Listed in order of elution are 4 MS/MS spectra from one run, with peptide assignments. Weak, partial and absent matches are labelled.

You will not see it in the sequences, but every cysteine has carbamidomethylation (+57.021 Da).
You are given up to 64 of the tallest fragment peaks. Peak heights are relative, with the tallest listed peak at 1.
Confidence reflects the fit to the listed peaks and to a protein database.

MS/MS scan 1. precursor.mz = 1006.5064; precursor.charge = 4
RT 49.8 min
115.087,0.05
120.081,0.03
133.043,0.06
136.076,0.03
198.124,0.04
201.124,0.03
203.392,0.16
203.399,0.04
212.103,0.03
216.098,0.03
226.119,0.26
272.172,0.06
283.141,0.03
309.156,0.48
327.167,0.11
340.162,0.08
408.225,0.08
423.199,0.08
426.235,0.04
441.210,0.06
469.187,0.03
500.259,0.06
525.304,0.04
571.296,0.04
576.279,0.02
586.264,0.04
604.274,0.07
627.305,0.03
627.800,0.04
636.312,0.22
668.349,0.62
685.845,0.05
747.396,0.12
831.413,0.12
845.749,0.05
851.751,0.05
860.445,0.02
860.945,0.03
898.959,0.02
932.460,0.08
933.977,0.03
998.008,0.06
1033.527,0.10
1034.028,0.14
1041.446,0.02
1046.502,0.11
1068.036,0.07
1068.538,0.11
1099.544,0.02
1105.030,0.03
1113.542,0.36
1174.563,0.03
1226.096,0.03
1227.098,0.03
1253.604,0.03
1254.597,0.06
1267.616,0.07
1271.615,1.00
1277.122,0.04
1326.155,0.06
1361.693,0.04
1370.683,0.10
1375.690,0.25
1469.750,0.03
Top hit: [Acetyl]-EERRKREELQVPEFQACPQTVVPQNTYPAGGNPR
Est. probability: 90%
Chemical formula: C172H272N54O56S; Mass error: +3.7 ppm; Backbone bonds with an ion: 12 of 33
Assignments: 120.081 = imm F | 133.043 = imm C(cam) | 136.076 = imm Y | 198.124 = internal PQ-CO | 201.124 = internal TV | 212.103 = internal NP | 216.098 = internal NT | 226.119 = internal PQ | 272.172 = y2+ | 283.141 = internal PAGG | 309.156 = internal PQT-H2O | 327.167 = internal PQT | 340.162 = internal PQN | 426.235 = internal PQTV | 441.210 = internal PQNT | 500.259 = y5+ | 525.304 = internal PQTVV | 571.296 = y6+ | 604.274 = internal PQNTY | 627.305 = y12-H2O++ | 627.800 = y12-NH3++ | 636.312 = y12++ | 668.349 = y7+ | 685.845 = y13++ | 831.413 = y8+ | 932.460 = y9+ | 1046.502 = y10+ | 1174.563 = y11+ | 1227.098 = b19++ | 1253.604 = y12-H2O+ | 1254.597 = y12-NH3+ | 1271.615 = y12+ | 1370.683 = y13+ | 1469.750 = y14+

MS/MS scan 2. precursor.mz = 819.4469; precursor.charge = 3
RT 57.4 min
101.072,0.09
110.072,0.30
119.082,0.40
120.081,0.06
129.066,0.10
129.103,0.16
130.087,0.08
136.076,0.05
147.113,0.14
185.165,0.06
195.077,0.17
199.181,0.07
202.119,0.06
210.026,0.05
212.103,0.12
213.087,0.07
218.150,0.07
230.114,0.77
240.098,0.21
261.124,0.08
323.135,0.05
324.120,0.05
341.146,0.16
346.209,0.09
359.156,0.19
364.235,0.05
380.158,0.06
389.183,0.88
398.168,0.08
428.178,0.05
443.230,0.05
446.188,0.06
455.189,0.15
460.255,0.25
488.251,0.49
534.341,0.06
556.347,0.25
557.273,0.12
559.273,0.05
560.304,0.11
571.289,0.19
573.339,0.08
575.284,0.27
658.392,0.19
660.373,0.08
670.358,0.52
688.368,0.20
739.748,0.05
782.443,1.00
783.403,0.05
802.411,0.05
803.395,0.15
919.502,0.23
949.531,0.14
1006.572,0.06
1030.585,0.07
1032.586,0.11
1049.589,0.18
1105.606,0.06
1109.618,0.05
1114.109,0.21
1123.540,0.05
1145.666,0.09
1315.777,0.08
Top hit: [Carbamyl]-DAPKTQESLKGILLHPEPIGAAK
Est. probability: 90%
Chemical formula: C109H182N30O34; Mass error: -10.0 ppm; Backbone bonds with an ion: 9 of 22
Assignments: 101.072 = imm Q | 110.072 = imm H | 129.103 = y1-H2O+ | 130.087 = y1-NH3+ | 147.113 = y1+ | 218.150 = y2+ | 341.146 = internal TQE-H2O | 346.209 = y4+ | 359.156 = internal TQE | 364.235 = internal LLH | 446.188 = internal TQES | 460.255 = y9++ | 556.347 = y6+ | 573.339 = y11++ | 658.392 = y13++ | 782.443 = y8+ | 919.502 = y9+ | 1032.586 = y10+ | 1145.666 = y11+ | 1315.777 = y13+

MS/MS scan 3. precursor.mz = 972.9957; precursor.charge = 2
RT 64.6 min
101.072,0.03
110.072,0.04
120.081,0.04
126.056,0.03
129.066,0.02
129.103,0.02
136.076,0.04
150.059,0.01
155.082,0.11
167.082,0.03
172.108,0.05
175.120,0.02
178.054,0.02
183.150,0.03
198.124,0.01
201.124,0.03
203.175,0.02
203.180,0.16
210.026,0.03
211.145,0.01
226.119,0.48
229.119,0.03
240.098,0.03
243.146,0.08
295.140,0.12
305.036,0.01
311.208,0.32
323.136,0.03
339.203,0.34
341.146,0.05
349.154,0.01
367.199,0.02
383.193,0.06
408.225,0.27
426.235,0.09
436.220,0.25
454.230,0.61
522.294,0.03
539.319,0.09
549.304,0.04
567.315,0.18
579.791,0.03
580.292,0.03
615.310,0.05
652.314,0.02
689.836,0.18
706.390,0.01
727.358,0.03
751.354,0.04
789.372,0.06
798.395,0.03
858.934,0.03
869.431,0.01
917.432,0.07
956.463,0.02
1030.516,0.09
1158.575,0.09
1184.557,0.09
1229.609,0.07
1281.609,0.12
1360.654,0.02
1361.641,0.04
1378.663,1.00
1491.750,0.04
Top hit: DLPGAIPPPMSAAHQLQAM
Est. probability: 99%
Chemical formula: C85H137N23O25S2; Mass error: +8.8 ppm; Backbone bonds with an ion: 12 of 18
Assignments: 101.072 = imm Q | 110.072 = imm H | 129.066 = internal GA | 150.059 = y1+ | 155.082 = internal PG | 183.150 = internal LP-CO | 201.124 = a2+ | 211.145 = internal LP | 226.119 = internal PGA | 229.119 = b2+ | 339.203 = internal LPGA | 349.154 = y3+ | 383.193 = b4+ | 426.235 = a5+ | 436.220 = b5-H2O+ | 454.230 = b5+ | 539.319 = a6+ | 549.304 = b6-H2O+ | 567.315 = b6+ | 689.836 = y13++ | 727.358 = y6+ | 798.395 = y7+ | 858.934 = y17++ | 869.431 = y8+ | 956.463 = y9+ | 1184.557 = y11+ | 1281.609 = y12+ | 1360.654 = y13-H2O+ | 1361.641 = y13-NH3+ | 1378.663 = y13+ | 1491.750 = y14+

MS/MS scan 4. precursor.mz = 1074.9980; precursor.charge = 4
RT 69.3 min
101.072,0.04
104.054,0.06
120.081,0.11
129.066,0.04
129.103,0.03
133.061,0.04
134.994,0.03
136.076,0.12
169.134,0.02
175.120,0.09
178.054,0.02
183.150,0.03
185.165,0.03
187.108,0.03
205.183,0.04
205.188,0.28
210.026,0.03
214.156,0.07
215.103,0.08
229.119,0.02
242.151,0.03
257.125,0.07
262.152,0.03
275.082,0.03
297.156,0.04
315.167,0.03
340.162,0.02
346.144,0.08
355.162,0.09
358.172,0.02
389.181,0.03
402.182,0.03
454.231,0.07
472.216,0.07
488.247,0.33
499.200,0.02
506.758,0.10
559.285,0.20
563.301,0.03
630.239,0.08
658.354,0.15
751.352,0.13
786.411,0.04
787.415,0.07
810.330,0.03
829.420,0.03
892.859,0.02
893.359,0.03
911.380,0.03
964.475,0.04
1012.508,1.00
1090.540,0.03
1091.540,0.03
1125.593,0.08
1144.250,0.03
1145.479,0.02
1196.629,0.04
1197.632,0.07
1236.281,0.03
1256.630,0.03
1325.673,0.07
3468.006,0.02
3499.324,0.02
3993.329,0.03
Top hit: [Carbamyl]-QYRQICNMYTMYSMMNVGQTAEKVEALPEQVAPESR with an M+1 precursor
Est. probability: 25%
Alternatives: [Carbamyl]-QYRQICNMYTMYSMMN[Deamidated]VGQTAEKVEALPEQVAPESR (20%); [Carbamyl]-QYRQICN[Deamidated]MYTMYSMMNVGQTAEKVEALPEQVAPESR (15%); [Carbamyl]-Q[Deamidated]YRQICNMYTMYSMMNVGQTAEKVEALPEQVAPESR (10%)
Assignments, taking the likeliest candidate: 101.072 = imm Q | 104.054 = imm M | 136.076 = imm Y | 175.120 = y1+ | 214.156 = internal QI-CO | 229.119 = internal VE | 242.151 = internal QI | 262.152 = y2+ | 275.082 = internal CN | 355.162 = internal PEQ | 358.172 = internal GQTA | 402.182 = internal QIC | 454.231 = internal PEQV | 488.247 = y4+ | 506.758 = y9++ | 559.285 = y5+ | 563.301 = y10++ | 658.354 = y6+ | 786.411 = y7+ | 787.415 = y7+ iso1 | 1012.508 = y9+ | 1125.593 = y10+ | 1196.629 = y11+ | 1197.632 = y11+ iso1 | 1325.673 = y12+

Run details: The sample comes from Homo sapiens. Conditions of this sample: strain: U2OS; material: cells; method: Q Exactive HF; fraction: F2. How were the ions fragmented? By HCD.